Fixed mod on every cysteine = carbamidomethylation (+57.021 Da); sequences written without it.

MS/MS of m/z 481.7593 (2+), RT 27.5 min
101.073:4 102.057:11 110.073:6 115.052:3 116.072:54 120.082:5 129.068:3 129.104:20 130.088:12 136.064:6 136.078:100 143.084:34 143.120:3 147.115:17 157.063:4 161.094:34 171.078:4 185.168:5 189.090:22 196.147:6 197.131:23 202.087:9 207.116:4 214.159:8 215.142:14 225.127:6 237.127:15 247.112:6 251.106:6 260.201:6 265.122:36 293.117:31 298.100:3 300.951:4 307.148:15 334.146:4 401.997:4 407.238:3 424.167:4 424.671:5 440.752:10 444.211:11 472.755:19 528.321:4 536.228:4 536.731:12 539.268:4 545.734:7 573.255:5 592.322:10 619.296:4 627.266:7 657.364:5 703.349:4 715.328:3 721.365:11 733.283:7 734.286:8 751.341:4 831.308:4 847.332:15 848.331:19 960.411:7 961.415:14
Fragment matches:
y1 +K	147.115
y2 +I	260.201
y3 +M[Oxidation]	407.238
y5 +GQ	592.322
y6 +E	721.365
y1-18	129.104
y1-17	130.088
y5-64	528.321
y6-64	657.364
y6-18	703.349
b2-17	225.127
a1	101.073
a2	214.159
precursor-18^2+	472.755
Imm-E	102.057
Call: QLEGQM[Oxidation]IK (90%)
Monoisotopic mass: 961.4903 Da | Precursor error: +14.3 ppm | Explained intensity: 19% | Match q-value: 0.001

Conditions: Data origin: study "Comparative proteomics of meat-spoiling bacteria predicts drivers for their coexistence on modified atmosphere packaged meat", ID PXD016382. Recorded for this sample: material: bacterial cells; medium: meat simulation medium; time: exponential growth phase. Peptides were produced with trypsin as the protease. Peptides were fragmented with HCD and the spectra were recorded on Q Exactive HF-X.